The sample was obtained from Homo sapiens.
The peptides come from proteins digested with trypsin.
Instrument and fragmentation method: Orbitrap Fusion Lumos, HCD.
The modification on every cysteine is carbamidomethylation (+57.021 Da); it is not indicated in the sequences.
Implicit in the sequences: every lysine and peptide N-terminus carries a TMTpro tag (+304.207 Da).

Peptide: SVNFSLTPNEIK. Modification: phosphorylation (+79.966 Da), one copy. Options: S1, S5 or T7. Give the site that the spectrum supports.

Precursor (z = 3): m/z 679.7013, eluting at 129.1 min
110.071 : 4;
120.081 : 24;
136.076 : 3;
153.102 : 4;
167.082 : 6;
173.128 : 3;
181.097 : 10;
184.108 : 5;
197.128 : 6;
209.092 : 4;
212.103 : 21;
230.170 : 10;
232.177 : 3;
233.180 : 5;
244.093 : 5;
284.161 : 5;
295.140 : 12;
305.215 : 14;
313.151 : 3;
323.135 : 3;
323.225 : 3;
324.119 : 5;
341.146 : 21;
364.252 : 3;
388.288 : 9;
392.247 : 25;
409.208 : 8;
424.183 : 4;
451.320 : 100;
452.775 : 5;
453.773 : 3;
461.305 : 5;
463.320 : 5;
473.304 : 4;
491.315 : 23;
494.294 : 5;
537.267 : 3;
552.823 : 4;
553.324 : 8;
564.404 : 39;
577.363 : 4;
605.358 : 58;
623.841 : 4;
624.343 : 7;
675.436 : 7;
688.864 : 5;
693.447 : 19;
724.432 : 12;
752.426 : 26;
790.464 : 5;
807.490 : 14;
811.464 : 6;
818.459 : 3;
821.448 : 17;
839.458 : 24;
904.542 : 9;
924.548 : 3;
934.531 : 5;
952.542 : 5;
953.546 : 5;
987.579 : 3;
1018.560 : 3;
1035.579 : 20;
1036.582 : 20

A modification at T7 accounts for b5 at 839.458 and b6 at 952.542, whereas one at S5 does not. Evidence: b1 at 392.247, b3 at 605.358 and b4 at 752.426. Fits T7. Does not fit S1. The modification is located at T7, i.e. SVNFSLT(ph)PNEIK.

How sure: confident
Ions assigned: 120.08 -> immonium F; 184.11 -> internal PN-CO; 212.10 -> internal PN; 244.09 -> internal NE; 305.22 -> whole tag; 323.14 -> internal PNE-H2O; 341.15 -> internal PNE; 364.25 -> a1; 392.25 -> b1; 451.32 -> y1; 452.78 -> y5++; 463.32 -> a2; 473.30 -> b2-H2O; 491.32 -> b2; 494.29 -> y6-H3PO4++; 564.40 -> y2; 577.36 -> a3; 605.36 -> b3; 675.44 -> y3-H2O; 693.45 -> y3; 724.43 -> a4; 752.43 -> b4; 790.46 -> y4-NH3; 807.49 -> y4; 811.46 -> a5; 821.45 -> b5-H2O; 839.46 -> b5; 904.54 -> y5; 924.55 -> a6; 934.53 -> b6-H2O; 952.54 -> b6; 953.55 -> b6 isotope; 987.58 -> y6-H3PO4; 1035.58 -> b7-H3PO4; 1036.58 -> b7-H3PO4 isotope